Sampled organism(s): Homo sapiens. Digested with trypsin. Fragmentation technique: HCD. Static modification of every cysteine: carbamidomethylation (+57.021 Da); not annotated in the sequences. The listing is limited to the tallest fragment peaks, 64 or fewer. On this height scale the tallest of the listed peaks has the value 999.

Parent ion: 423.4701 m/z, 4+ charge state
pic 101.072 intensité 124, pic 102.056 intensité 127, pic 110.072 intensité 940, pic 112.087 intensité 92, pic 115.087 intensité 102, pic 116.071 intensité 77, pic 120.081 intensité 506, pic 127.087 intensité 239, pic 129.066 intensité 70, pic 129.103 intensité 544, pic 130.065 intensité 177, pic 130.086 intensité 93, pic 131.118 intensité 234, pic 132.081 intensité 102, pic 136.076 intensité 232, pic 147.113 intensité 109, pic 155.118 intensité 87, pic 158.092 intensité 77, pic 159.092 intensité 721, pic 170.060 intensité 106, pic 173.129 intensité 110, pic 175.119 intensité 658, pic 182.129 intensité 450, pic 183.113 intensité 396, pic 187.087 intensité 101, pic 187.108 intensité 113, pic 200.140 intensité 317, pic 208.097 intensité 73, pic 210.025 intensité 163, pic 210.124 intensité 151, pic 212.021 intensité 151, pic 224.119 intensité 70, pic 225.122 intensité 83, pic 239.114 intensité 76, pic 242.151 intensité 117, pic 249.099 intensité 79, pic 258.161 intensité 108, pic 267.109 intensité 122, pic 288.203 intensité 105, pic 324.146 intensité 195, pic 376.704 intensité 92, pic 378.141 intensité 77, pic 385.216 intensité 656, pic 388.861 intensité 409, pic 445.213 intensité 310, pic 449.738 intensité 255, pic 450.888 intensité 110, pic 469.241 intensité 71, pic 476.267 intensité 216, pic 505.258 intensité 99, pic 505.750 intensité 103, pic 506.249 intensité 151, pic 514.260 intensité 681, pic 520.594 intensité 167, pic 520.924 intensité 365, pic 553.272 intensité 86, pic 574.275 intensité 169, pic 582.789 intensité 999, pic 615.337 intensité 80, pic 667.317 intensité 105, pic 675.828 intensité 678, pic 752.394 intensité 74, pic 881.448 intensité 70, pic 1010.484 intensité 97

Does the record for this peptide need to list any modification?
No modifications to list.

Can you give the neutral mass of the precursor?
From (m/z − 1.00728) × 4 we get 1689.851 Da.

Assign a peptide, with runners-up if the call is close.
IQVWHEEHRGMLR - very strong, 99%

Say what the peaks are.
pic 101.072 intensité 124 Imm-Q, pic 102.056 intensité 127 Imm-E, pic 110.072 intensité 940 Imm-H, pic 112.087 intensité 92 Imm-R-NH3, pic 115.087 intensité 102 n/a, pic 116.071 intensité 77 n/a, pic 120.081 intensité 506 n/a, pic 127.087 intensité 239 n/a, pic 129.066 intensité 70 n/a, pic 129.103 intensité 544 n/a, pic 130.065 intensité 177 n/a, pic 130.086 intensité 93 n/a, pic 131.118 intensité 234 n/a, pic 132.081 intensité 102 n/a, pic 136.076 intensité 232 n/a, pic 147.113 intensité 109 n/a, pic 155.118 intensité 87 n/a, pic 158.092 intensité 77 y(1)-NH3, pic 159.092 intensité 721 Imm-W, pic 170.060 intensité 106 n/a, pic 173.129 intensité 110 n/a, pic 175.119 intensité 658 y(1), pic 182.129 intensité 450 n/a, pic 183.113 intensité 396 n/a, pic 187.087 intensité 101 n/a, pic 187.108 intensité 113 n/a, pic 200.140 intensité 317 n/a, pic 208.097 intensité 73 n/a, pic 210.025 intensité 163 n/a, pic 210.124 intensité 151 y(3)^2+, pic 212.021 intensité 151 n/a, pic 224.119 intensité 70 n/a, pic 225.122 intensité 83 b(2)-NH3, pic 239.114 intensité 76 int HE-CO, pic 242.151 intensité 117 b(2), pic 249.099 intensité 79 int HE-H2O, pic 258.161 intensité 108 n/a, pic 267.109 intensité 122 int HE, pic 288.203 intensité 105 y(2), pic 324.146 intensité 195 int WH, pic 376.704 intensité 92 y(6)-NH3^2+, pic 378.141 intensité 77 n/a, pic 385.216 intensité 656 y(6)^2+, pic 388.861 intensité 409 y(9)^3+, pic 445.213 intensité 310 n/a, pic 449.738 intensité 255 y(7)^2+, pic 450.888 intensité 110 y(10)^3+, pic 469.241 intensité 71 n/a, pic 476.267 intensité 216 y(4), pic 505.258 intensité 99 y(8)-H2O^2+, pic 505.750 intensité 103 y(8)-NH3^2+, pic 506.249 intensité 151 b(12)^3+, pic 514.260 intensité 681 y(8)^2+, pic 520.594 intensité 167 n/a, pic 520.924 intensité 365 n/a, pic 553.272 intensité 86 n/a, pic 574.275 intensité 169 y(9)-NH3^2+, pic 582.789 intensité 999 y(9)^2+, pic 615.337 intensité 80 y(5)-NH3, pic 667.317 intensité 105 y(10)-NH3^2+, pic 675.828 intensité 678 y(10)^2+, pic 752.394 intensité 74 y(6)-NH3, pic 881.448 intensité 70 y(7)-NH3, pic 1010.484 intensité 97 y(8)-NH3